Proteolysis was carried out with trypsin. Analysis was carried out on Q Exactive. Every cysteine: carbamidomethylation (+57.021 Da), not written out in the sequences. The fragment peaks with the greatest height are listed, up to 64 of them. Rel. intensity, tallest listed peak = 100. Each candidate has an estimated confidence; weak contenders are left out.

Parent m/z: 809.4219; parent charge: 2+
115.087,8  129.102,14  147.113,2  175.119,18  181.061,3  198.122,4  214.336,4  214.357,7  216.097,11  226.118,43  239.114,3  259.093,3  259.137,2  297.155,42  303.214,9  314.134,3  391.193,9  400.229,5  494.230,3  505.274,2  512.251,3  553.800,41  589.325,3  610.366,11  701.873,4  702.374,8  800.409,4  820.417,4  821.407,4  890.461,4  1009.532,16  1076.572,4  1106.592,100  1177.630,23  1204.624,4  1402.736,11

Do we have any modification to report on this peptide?
Nope.

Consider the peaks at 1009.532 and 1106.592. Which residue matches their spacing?
Taking the difference yields 97.060, in agreement with proline (P), residue mass 97.053.

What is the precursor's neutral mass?
Using (m/z − 1.00728) × 2, the mass is 1616.829 Da.

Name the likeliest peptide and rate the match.
SQPQAPPSSQPLPQR - secure

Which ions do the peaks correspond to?
y1 = 175.119; int(QP-CO) = 198.122; b2 = 216.097; int(QP) = 226.118; int(PQA) = 297.155; y3 = 400.229; b5-H2O = 494.230; y9²⁺ = 505.274; b5 = 512.251; y10²⁺ = 553.800; y5 = 610.366; y13²⁺ = 701.873; p-H2O²⁺ = 800.409; y9 = 1009.532; y10 = 1106.592; y11 = 1177.630; y13 = 1402.736

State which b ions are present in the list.
b2 and b5.

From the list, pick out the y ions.
y1, y3, y5, y9, y10, y11 and y13.